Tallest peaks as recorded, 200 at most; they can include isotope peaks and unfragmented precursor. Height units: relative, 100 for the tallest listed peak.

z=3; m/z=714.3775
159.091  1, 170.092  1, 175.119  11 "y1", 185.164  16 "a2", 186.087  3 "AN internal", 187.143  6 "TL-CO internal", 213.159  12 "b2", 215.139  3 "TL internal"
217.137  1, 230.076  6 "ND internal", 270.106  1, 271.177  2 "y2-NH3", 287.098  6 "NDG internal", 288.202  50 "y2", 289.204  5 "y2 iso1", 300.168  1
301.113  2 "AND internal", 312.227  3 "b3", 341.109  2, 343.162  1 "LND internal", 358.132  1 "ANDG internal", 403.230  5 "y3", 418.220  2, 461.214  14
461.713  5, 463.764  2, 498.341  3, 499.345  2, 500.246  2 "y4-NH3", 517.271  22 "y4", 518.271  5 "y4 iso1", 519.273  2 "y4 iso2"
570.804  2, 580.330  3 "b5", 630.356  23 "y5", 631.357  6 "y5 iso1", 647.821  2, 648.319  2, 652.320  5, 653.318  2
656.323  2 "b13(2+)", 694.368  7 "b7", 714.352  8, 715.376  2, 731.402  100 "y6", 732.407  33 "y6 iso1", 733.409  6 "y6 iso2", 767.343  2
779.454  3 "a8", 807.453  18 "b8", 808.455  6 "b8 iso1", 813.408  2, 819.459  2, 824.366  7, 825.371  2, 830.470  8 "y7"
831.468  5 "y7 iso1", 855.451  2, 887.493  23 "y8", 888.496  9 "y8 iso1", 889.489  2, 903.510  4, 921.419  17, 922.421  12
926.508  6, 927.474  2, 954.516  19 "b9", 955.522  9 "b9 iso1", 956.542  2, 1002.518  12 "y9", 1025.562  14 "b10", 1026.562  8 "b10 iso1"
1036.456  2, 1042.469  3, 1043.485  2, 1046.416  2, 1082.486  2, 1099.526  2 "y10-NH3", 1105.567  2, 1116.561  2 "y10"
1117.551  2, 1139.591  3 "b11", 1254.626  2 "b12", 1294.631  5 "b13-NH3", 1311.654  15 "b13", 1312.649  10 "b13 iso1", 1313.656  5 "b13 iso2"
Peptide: VLVMHGGLFANDGVTLNDIR
Est. probability: 0.99
Alternative assignments: none
Mods: none
Formula: C94H153N27O28S
Mass error: +0.4 ppm
From protein: Serine/threonine-protein phosphatase 5 (NEZAVI_LOCUS6633, A0A9P0H702)
Measured neutral mass: 2140.111 Da
Stretches of unproven order: V1-L2, M4-H5

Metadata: Sample species: Nezara viridula. Sample conditions: material: salivary glands; sex and stage: mature female; extract: soluble protein extract, trypsin digest. Cleaved with trypsin. Acquisition instrument: Q Exactive Plus.